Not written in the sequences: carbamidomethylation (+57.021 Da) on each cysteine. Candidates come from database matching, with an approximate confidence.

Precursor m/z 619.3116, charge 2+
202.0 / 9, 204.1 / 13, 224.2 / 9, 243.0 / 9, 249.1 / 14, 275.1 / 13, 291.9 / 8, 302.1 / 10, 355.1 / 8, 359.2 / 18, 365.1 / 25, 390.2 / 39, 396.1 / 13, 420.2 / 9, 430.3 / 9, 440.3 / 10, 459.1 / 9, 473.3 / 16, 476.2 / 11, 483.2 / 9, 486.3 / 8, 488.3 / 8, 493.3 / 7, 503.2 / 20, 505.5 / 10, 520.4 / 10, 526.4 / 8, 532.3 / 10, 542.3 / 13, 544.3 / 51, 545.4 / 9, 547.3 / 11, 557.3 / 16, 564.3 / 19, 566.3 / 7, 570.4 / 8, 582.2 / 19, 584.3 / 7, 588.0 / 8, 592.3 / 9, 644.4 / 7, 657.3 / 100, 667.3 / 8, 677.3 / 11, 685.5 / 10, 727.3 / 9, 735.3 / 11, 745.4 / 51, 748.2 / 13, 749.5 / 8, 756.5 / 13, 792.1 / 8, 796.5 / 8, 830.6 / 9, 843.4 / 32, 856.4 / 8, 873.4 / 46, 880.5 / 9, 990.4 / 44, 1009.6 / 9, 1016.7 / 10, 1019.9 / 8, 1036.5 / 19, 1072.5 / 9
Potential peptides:
1. NSYQEIIDAGK [99%]
Theoretical neutral mass: 1236.5986 Da | Error: +8.1 ppm | Matched intensity: 29% | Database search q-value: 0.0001 | Neutral mass: 1236.609 Da | Order not shown by the fragments: N1-S2, E5-I6, G10-K11
Identified fragments: 202.0 -> b2+, 204.1 -> y2+, 275.1 -> y3+, 365.1 -> b3+, 390.2 -> y4+, 476.2 -> b4-NH3+, 493.3 -> b4+, 503.2 -> y5+, 727.3 -> y7-H2O+, 735.3 -> b6+, 745.4 -> y7+, 856.4 -> y8-NH3+, 873.4 -> y8+, 1036.5 -> y9+

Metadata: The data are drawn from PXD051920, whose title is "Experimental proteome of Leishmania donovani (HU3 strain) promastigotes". Taxonomy: Leishmania donovani. Sample conditions: strain: HU3; material: promastigote cells; time: mid-logarithmic growth phase; medium: RPMI with 10% fetal bovine serum and hemin. Proteins were proteolysed with trypsin. MS instrument: LTQ Orbitrap Velos. Fragment masses are of low resolution, good to about 0.5 m/z.